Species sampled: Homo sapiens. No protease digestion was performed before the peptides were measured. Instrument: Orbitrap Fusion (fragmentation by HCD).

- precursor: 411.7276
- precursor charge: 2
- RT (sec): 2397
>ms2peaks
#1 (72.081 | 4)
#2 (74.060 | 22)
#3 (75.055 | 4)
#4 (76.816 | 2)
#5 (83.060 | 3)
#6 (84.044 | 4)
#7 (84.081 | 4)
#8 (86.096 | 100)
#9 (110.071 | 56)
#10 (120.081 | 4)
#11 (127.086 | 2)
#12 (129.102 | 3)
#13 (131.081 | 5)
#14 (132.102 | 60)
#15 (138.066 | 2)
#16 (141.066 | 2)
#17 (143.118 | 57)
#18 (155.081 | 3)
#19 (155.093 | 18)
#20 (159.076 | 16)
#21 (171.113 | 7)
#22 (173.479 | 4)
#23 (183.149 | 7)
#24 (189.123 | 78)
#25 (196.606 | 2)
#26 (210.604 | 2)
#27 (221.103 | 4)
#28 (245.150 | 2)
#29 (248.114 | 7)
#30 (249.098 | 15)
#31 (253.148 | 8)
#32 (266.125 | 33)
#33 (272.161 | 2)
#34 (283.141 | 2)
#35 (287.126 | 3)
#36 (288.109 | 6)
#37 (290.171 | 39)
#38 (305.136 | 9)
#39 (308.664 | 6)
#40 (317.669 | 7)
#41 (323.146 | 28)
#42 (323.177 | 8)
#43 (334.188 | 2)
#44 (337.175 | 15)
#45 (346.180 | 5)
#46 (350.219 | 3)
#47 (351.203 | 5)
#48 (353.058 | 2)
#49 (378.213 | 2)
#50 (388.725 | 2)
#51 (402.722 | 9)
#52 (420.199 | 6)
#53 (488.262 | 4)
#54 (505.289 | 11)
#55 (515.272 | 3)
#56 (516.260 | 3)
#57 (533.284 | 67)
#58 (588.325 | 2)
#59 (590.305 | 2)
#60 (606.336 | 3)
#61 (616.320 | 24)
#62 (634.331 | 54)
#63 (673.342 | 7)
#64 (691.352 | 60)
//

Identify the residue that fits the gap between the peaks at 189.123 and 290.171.
The peaks are 101.048 apart, matching threonine (T) with residue mass 101.048.

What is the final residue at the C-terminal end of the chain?
That is leucine or isoleucine (L/I).

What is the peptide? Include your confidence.
HQGPITGI (very high, 99%)

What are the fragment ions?
Imm-T = 74.060, Imm-Q-17 = 84.044, Imm-L/I = 86.096, Imm-H = 110.071, internal GP-28 = 127.086, internal TG-28 = 131.081, y1 = 132.102, internal TG-18 = 141.066, internal GP = 155.081, internal TG = 159.076, y2-18 = 171.113, y2 = 189.123, b4^2 = 210.604, b2-18 = 248.114, b2-17 = 249.098, b2 = 266.125, y3-18 = 272.161, internal QGP = 283.141, y3 = 290.171, b3-18 = 305.136, b6-18^2 = 308.664, b6^2 = 317.669, b3 = 323.146, b7-18^2 = 337.175, b7^2 = 346.180, precursor-18^2 = 402.722, b4 = 420.199, a5 = 505.289, b5-18 = 515.272, b5-17 = 516.260, b5 = 533.284, a6 = 606.336, b6-18 = 616.320, b6 = 634.331, b7-18 = 673.342, b7 = 691.352

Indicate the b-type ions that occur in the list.
b2, b3, b4, b5, b6 and b7.

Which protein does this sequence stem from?
Cytoplasmic dynein 1 intermediate chain 2 (DYNC1I2, Q13409), residues 475 to 482.

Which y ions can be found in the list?
y1, y2 and y3.